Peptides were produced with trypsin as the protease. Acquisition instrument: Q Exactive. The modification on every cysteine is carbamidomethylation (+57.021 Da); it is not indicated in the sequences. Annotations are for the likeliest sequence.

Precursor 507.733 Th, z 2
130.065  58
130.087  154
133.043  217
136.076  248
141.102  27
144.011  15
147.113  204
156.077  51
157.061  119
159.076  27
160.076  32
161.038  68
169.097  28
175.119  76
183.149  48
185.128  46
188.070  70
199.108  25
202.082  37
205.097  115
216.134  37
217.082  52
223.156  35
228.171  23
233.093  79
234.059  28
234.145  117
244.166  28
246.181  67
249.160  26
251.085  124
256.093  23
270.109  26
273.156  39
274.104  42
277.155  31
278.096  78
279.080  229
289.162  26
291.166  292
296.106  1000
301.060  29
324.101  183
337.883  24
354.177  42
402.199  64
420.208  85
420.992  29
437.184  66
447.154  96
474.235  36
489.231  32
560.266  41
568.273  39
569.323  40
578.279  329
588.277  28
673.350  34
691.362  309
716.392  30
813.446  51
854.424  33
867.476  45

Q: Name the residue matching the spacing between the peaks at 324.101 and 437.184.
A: Difference 113.083, in line with leucine or isoleucine (L/I) (residue mass 113.084).

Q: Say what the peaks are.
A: 147.113 -> y1; 234.145 -> y2; 291.166 -> y3; 420.208 -> y4; 578.279 -> y6; 691.362 -> y7; 854.424 -> y8; 324.101 -> b2; 437.184 -> b3; 130.087 -> y1-NH3; 216.134 -> y2-H2O; 273.156 -> y3-H2O; 402.199 -> y4-H2O; 489.231 -> y5-H2O; 560.266 -> y6-H2O; 673.350 -> y7-H2O; 133.043 -> a1; 296.106 -> a2; 159.076 -> internal-AS; 185.128 -> internal-LA; 217.082 -> internal-SE; 249.160 -> internal-YL-CO; 256.093 -> internal-SEG-H2O; 274.104 -> internal-SEG; 277.155 -> internal-YL; 136.076 -> Imm-Y

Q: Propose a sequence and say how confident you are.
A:
  CYLASEGSK | 0.99

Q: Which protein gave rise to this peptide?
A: C-type lectin domain family 3 member A (CLEC3A, F7CAX0), residues 78 to 86.